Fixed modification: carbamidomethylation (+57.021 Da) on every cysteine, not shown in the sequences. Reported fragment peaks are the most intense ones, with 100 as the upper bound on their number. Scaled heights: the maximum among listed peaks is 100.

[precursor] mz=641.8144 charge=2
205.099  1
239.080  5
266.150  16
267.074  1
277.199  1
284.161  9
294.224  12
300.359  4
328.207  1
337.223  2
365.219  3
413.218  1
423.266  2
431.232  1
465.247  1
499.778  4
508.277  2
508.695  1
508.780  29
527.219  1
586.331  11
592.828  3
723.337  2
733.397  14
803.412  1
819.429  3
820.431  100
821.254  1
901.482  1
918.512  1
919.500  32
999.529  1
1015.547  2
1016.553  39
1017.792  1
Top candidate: S[Phospho]VPVSFYEIR[Label:13C(6)]
Confidence: high
PTMs: phosphorylation on S1 and a heavy SILAC label on R10
Chemical formula: C50[13C]6H86N13O19P
Calculated monoisotopic mass: 1281.6102 Da
Intensity explained: 92%
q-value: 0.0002
Observed mass: 1281.614 Da
Peak assignments: 294.224 y2; 423.266 y3; 586.331 y4; 733.397 y5; 820.431 y6; 919.500 y7; 1016.553 y8; 508.780 y8(2+); 267.074 b2; 277.199 y2-NH3; 901.482 y7-H2O; 999.529 y8-NH3; 499.778 y8-H2O(2+); 266.150 b3-H3PO4; 365.219 b4-H3PO4; 239.080 a2; 592.828 p-H3PO4(2+); 284.161 int PVS; 431.232 int PVSF; 723.337 int PVSFYE

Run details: Species of origin: Homo sapiens. Experimental condition: strain: Jurkat (CD22BBz CAR clone) co-incubated with NALM6; material: cells; time: 15 min co-incubation; extract: phosphopeptides (TiO2 and Fe-NTA enrichment); fraction: high pH fraction 11. The proteins underwent trypsin digestion. Fragmentation by HCD; spectra measured on Q Exactive HF-X.